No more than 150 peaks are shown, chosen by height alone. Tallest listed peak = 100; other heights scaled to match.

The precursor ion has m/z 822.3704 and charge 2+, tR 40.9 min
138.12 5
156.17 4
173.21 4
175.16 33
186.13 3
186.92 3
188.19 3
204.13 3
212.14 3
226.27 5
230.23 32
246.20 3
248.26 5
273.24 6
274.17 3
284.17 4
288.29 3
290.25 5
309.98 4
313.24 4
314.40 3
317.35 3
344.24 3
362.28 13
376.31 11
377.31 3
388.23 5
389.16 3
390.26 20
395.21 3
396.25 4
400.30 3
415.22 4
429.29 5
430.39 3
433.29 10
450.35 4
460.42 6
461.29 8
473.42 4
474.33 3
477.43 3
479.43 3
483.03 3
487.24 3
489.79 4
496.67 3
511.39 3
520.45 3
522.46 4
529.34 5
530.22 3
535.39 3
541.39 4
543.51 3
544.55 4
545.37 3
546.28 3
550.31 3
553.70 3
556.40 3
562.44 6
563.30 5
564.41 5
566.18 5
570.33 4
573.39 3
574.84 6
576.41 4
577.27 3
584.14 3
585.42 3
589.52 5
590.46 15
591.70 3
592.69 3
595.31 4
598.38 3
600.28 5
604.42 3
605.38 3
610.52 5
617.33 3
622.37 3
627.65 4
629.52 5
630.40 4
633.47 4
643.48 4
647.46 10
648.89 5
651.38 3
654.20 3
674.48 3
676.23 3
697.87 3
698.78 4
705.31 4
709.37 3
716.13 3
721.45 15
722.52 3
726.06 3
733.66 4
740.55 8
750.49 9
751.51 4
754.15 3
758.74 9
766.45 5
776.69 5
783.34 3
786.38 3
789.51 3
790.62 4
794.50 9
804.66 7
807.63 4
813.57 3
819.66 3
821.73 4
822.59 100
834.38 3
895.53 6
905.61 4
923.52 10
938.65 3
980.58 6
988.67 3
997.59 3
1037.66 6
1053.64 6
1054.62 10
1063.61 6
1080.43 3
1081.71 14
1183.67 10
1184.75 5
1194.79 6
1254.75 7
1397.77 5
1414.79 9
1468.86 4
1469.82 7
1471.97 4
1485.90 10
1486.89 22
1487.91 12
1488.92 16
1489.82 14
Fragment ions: y1 = 175.16, y2-NH3 = 273.24, y2 = 290.25, a1 = 362.28, b1 = 390.26, y3-NH3 or a2 = 433.29, y3 = 450.35, b2 = 461.29, a3 = 562.44, b3 = 590.46, b4 = 647.46, y6 = 721.45, y6 iso1 = 722.52, a5 = 766.45, b5 = 794.50, precursor-H2O++ = 813.57, b6 = 923.52, b7 = 980.58, y8 = 997.59, y9 = 1054.62, b8-H2O = 1063.61, b8 = 1081.71, y10 = 1183.67, y10 iso1 = 1184.75, y11 = 1254.75, b11 = 1469.82
Peptide matches:
#1 [TMT6plex]-C[Carbamidomethyl]AEGFEGTLC[Carbamidomethyl]DR [almost certain]
Modifications: a TMT 6/10/11-plex tag on the N-terminus, carbamidomethylation on C1 and carbamidomethylation on C10
Chemical formula: C64[13C]4H107N18[15N]O24S2
Error: -1.2 ppm
Matched intensity: 27%
Backbone bonds with an ion: 11 of 11
Residues whose order the peaks leave open: none

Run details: Organism(s): Homo sapiens. The protease used was trypsin. Recorded with HCD fragmentation (instrument: Orbitrap Fusion). Low-resolution MS/MS; allow 0.5 m/z on fragment masses.